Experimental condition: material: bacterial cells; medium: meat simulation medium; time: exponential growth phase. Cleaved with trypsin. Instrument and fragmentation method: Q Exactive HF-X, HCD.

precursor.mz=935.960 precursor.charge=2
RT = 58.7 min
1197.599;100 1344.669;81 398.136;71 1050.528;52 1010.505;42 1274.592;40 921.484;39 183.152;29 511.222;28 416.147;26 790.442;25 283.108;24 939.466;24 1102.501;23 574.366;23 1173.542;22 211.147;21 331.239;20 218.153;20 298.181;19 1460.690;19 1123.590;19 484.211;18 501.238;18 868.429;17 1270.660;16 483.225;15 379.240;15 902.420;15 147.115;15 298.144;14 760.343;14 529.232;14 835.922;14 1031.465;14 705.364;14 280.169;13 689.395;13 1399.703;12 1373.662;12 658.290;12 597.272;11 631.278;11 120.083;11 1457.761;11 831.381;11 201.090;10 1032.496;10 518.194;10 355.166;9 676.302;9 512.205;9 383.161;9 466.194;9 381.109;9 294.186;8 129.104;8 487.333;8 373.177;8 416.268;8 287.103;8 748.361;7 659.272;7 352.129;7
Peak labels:
147.115 y1
294.186 y2
760.343 y6
831.381 y7
902.420 y8
1031.465 y9
1102.501 y10
1173.542 y11
1274.592 y12
1373.662 y13
1460.690 y14
835.922 y16 2+
201.090 b2
298.144 b3
129.104 y1-H2O
280.169 internal PLS-H2O
298.181 internal PLS
120.083 imm. F
ID: AEPLSVTAAEAAYGDMFK
Confidence: 99%
Calculated monoisotopic mass: 1869.8819 Da | Source protein: peptidylprolyl isomerase (BTBSAS_90081, A0A1D2KYS8) | Protein positions: 197-214 | Protein's organism: Brochothrix thermosphacta | Measured neutral mass: 1869.905 Da | Order not fixed by the main ion series: A1-E2, Y13-M16
Apparently also in the isolation window: GLSDVEFIAAYSSDLQR [z=2] - b4 373.177, y3 416.268, y6 705.364, b7 748.361, y7 868.429, y8 939.466, y9 1010.505, y10 1123.590, y11 1270.660, y12 1399.703